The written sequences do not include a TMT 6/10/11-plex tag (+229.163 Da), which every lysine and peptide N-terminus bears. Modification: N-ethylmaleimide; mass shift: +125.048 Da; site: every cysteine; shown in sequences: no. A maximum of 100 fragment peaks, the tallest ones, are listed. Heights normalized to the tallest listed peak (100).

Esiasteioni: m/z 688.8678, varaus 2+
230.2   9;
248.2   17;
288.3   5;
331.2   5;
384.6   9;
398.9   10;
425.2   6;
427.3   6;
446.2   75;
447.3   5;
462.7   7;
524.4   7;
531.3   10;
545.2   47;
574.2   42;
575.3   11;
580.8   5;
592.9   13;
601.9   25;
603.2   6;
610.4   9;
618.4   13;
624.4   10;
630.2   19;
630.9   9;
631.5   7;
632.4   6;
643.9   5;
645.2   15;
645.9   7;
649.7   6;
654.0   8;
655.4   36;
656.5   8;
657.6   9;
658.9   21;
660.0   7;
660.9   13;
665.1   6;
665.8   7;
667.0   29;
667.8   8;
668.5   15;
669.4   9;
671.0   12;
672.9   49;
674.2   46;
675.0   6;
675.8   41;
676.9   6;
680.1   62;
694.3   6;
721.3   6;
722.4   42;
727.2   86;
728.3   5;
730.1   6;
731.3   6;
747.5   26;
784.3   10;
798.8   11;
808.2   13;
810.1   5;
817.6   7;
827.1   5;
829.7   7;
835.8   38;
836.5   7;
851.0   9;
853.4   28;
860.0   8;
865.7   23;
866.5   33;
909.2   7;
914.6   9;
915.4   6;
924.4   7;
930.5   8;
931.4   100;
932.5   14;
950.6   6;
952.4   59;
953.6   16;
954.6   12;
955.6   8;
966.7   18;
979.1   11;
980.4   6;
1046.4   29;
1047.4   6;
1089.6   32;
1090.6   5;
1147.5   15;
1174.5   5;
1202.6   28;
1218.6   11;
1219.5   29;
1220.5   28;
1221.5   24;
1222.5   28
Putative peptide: TDFEMVHLR - confident, 99%
Mods: only the fixed ones | Elemental formula: C58[13C]4H98N15[15N]O17S | Backbone bonds with an ion: 8 of 8 | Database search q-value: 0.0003 | Species: Mus musculus | Neutral mass: 1375.721 Da
Fragment assignments: [(288.3, "y2"), (331.2, "b1"), (425.2, "y3"), (446.2, "b2"), (447.3, "b2+i"), (524.4, "y4"), (545.2, "b7(2+)"), (601.9, "b8(2+)"), (655.4, "y5"), (656.5, "y5+i"), (680.1, "parent-H2O(2+)"), (694.3, "a4"), (722.4, "b4"), (784.3, "y6"), (853.4, "b5"), (931.4, "y7"), (932.5, "y7+i"), (952.4, "b6"), (1046.4, "y8"), (1047.4, "y8+i"), (1089.6, "b7"), (1090.6, "b7+i"), (1202.6, "b8")]

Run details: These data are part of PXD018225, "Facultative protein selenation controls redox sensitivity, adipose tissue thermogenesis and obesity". The sample is from Mus musculus. Peptides were generated by digestion with trypsin. Which instrument and fragmentation? LTQ Orbitrap Velos and CID. Expect fragment mass errors of up to 0.5 m/z.